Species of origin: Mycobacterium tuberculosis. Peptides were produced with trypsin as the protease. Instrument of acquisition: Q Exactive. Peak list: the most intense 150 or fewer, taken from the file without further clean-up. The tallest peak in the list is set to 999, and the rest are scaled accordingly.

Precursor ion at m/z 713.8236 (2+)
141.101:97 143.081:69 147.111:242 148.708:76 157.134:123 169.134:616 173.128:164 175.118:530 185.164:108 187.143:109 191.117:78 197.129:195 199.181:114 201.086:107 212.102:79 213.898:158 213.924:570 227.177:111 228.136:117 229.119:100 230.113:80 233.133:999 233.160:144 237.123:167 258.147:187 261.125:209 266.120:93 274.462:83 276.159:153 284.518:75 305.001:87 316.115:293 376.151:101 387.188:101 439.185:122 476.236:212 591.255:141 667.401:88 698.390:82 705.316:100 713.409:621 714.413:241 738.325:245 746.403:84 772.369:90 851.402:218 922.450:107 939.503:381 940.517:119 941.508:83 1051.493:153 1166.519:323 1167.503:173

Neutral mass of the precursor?
1425.633 Da, where the mass equals 2 times (m/z − 1.00728).

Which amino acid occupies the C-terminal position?
K (lysine).

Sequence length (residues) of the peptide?
12 residues.

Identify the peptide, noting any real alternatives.
M(ox)IDEALFDAEEK - confident

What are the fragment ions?
y1+ 147.111, y2+ 276.159, y4+ 476.236, y5+ 591.255, y6+ 738.325, y7+ 851.402, y8+ 922.450, y9+ 1051.493, y10+ 1166.519, b2+ 261.125, b3+ 376.151, y2-H2O+ 258.147, y3-H2O+ 387.188, b2-CH4SO+ 197.129, a2+ 233.133, p-NH3++ 705.316

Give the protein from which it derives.
Ribosome-recycling factor (frr, P9WGY1), residues 1 to 12.

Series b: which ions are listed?
b2 and b3.

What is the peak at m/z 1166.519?
The identity of the m/z 1166.519 peak is y10+: the last 10 residues (DEALFDAEEK), charge 1+.